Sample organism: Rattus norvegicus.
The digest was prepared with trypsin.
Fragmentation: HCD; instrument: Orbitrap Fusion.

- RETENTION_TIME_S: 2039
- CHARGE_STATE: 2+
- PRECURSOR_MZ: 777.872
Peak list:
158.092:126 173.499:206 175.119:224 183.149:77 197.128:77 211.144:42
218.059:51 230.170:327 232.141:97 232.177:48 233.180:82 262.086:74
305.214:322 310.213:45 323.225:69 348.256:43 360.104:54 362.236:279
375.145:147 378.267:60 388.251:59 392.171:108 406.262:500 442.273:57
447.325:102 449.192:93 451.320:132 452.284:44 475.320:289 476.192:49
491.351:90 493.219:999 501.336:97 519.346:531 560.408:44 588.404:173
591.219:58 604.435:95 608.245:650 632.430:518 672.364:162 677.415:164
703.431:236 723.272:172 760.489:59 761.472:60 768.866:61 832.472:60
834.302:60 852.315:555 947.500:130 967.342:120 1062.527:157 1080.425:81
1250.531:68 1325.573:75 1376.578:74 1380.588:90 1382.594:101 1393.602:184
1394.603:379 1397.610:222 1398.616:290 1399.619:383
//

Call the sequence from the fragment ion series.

Precursor m/z 777.872, charge 2+, neutral mass 1553.729 Da.

We read the y series from the C-terminus, starting from water plus a proton (19.018):
y1 175.119: +156.101 = R
y2 232.141: +57.022 = G
y3 392.171: +160.030 = C(+57.02)
y4 493.219: +101.048 = T
y5 608.245: +115.026 = D
y6 723.272: +115.027 = D
y7 852.315: +129.043 = E
y8 967.342: +115.027 = D
y9 1080.425: +113.083 = L/I
From the last y ion up to MH+: 474.31 = possibly A + V, or G + L/I, after taking off the terminal +304.21 (order not shown)

b series read N-terminus first; origin at a proton (1.007):
b1 362.236: +361.229 = G with the terminal +304.21
b2 475.320: +113.084 = L/I
b3 588.404: +113.084 = L/I
b4 703.431: +115.027 = D
b5 832.472: +129.041 = E
b6 947.500: +115.028 = D
b7 1062.527: +115.027 = D

Peptide: [TMTpro]-GLLDEDDTC[Carbamidomethyl]GR | calculated mass: 1553.732 Da. The mass differences alone cannot distinguish L from I.

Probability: 99%
Identified fragments: 158.092 y1-NH3, 175.119 y1, 218.059 internal-C[Carbamidomethyl]G, 232.141 y2, 262.086 internal-TC[Carbamidomethyl], 305.214 intact tag, 360.104 internal-DED, 362.236 b1, 375.145 y3-NH3, 392.171 y3, 447.325 a2, 475.320 b2, 476.192 y4-NH3, 493.219 y4, 560.408 a3, 588.404 b3, 591.219 y5-NH3, 608.245 y5, 703.431 b4, 723.272 y6, 768.866 p-H2O^2, 832.472 b5, 834.302 y7-H2O, 852.315 y7, 947.500 b6, 967.342 y8, 1062.527 b7, 1080.425 y9